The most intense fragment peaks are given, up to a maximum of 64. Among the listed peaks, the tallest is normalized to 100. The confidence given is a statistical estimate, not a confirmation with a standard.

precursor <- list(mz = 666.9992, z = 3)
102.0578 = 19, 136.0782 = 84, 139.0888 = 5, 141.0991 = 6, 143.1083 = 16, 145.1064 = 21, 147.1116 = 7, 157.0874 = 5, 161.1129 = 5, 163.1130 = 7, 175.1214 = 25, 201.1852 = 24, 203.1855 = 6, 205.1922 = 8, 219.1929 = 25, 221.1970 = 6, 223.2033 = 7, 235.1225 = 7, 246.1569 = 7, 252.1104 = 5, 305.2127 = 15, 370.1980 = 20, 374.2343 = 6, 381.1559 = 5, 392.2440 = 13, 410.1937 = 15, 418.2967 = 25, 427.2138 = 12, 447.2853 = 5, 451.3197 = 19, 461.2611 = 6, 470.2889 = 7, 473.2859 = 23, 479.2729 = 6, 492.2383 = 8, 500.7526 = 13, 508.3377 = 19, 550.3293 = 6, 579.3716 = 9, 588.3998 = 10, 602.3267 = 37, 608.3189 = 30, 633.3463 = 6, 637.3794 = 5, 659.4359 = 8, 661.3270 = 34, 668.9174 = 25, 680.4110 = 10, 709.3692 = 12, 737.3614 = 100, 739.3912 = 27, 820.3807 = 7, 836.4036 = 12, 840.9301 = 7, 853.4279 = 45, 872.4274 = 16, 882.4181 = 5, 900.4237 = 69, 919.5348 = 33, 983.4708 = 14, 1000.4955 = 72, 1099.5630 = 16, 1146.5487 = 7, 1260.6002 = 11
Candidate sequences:
1. [+304.2054]-SSEEYVFNHENLAR	0.99
Modified residues: an iTRAQ 8-plex tag on the N-terminus; Explained intensity: 65%; Backbone bonds with an ion: 12 of 13; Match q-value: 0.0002
Fragment annotation: 175.1214 y1 | 246.1569 y2 | 473.2859 y4 | 602.3267 y5 | 739.3912 y6 | 370.1980 y6²⁺ | 853.4279 y7 | 427.2138 y7²⁺ | 1000.4955 y8 | 500.7526 y8²⁺ | 1099.5630 y9 | 392.2440 b1 | 479.2729 b2 | 608.3189 b3 | 737.3614 b4 | 900.4237 b5 | 1146.5487 b7 | 1260.6002 b8 | 836.4036 y7-NH3 | 983.4708 y8-NH3 | 492.2383 y8-NH3²⁺ | 461.2611 b2-H2O | 882.4181 b5-H2O | 709.3692 a4 | 872.4274 a5 | 661.3270 parent-NH3³⁺ | 252.1104 internal NH | 136.0782 immonium Y | 305.2127 intact tag

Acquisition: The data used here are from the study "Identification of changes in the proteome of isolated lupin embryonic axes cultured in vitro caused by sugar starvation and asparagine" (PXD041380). Species in the dataset: Lupinus albus and Lupinus mutabilis. The sample: material: embryonic axes; time: 96 h in vitro culture; medium: Heller medium. Protein digestion was performed with trypsin. The spectra were recorded on Q Exactive.